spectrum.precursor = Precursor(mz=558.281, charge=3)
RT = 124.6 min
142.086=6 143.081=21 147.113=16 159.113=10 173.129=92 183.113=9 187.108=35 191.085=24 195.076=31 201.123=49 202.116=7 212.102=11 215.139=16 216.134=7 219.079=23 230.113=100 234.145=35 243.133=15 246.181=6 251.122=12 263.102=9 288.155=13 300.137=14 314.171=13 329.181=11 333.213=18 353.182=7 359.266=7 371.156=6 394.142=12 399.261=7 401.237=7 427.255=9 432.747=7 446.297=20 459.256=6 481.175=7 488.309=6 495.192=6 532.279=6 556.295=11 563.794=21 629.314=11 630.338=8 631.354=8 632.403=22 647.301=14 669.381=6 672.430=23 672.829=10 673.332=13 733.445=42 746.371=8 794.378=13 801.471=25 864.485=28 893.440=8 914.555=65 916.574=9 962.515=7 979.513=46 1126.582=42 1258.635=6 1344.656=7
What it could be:
1) TQVSMFDMTK[+58.0055]LVSK	75%
2) something else	25%
Precursor neutral mass: 1671.821 Da
Peak identities: 147.113 -> y1; 159.113 -> int. VS-CO; 187.108 -> int. VS; 191.085 -> int. SM-CO; 202.116 -> a2; 212.102 -> b2-H2O; 215.139 -> y4-NH3++; 216.134 -> y2-H2O; 219.079 -> int. SM; 230.113 -> b2; 234.145 -> y2; 263.102 -> int. FD; 288.155 -> int. TK[+58.0055]; 329.181 -> b3; 333.213 -> y3; 394.142 -> int. MFD; 399.261 -> int. K[+58.0055]LV; 401.237 -> int. TK[+58.0055]L; 432.747 -> y7++; 446.297 -> y4; 481.175 -> int. SMFD; 495.192 -> int. FDMT; 532.279 -> int. MTK[+58.0055]L; 563.794 -> y9++; 629.314 -> y10++; 632.403 -> y5; 672.829 -> y11++; 673.332 -> y11++ isotope; 733.445 -> y6; 864.485 -> y7; 979.513 -> y8; 1126.582 -> y9; 1344.656 -> y11

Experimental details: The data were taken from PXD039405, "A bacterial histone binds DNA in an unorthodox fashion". Recorded for this sample: organism: Bdellovibrio bacteriovorus; material: cells; extract: whole cell extract; method: Q Exactive, HCD, 120 min gradient. Peptides were generated by digestion with trypsin. MS/MS fragmentation: HCD.